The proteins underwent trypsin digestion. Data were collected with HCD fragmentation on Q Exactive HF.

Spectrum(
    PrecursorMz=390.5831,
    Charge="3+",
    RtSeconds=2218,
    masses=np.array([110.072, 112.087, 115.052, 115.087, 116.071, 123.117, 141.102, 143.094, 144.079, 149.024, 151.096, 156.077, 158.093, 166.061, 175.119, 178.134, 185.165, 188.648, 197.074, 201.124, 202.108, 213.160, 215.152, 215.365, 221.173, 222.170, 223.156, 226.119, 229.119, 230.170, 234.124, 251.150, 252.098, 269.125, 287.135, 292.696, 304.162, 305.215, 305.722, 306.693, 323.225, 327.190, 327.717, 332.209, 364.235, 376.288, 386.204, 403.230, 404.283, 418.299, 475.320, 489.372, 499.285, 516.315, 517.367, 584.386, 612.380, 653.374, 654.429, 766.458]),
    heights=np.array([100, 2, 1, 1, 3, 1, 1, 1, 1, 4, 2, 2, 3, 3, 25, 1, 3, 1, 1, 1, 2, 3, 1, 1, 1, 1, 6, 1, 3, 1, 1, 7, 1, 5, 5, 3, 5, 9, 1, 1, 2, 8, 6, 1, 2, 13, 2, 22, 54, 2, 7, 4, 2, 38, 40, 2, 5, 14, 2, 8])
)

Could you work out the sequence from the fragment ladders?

The neutral mass of the precursor (m/z 390.5831, 3+) is 1168.727 Da.

y fragments, read from the C-terminus, starting with one water and one proton (19.018):
y1 175.119: +156.101 = R
y2 304.162: +129.043 = E
y3 403.230: +99.068 = V
y4 516.315: +113.085 = L/I
y5 653.374: +137.059 = H
y6 766.458: +113.084 = L/I
Gap between the last y ion and the whole peptide (MH+): 403.28 = V with the terminal +304.21

b ladder from the N-terminus, baseline proton = 1.007:
b1 404.283: +403.276 = V with the terminal +304.21
b2 517.367: +113.084 = L/I
b3 654.429: +137.062 = H

matched_peptide = [+304.2071]-VIHLVER; calculated_mass = 1168.725 Da. The steps do not tell L from I, so the letters chosen there are not shown by the ladders.

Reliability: very high, 99%
Fragment annotation: 175.119 = y1 | 304.162 = y2 | 403.230 = y3 | 516.315 = y4 | 653.374 = y5 | 327.190 = y5^2+ | 766.458 = y6 | 404.283 = b1 | 517.367 = b2 | 654.429 = b3 | 327.717 = b3^2+ | 158.093 = y1-NH3 | 287.135 = y2-NH3 | 386.204 = y3-NH3 | 499.285 = y4-NH3 | 376.288 = a1 | 489.372 = a2 | 185.165 = internal LV-CO | 201.124 = internal VE-CO | 213.160 = internal LV | 223.156 = internal IH-CO | 229.119 = internal VE | 251.150 = internal IH | 364.235 = internal IHL | 110.072 = imm. H | 112.087 = imm. R-NH3 | 305.215 = intact tag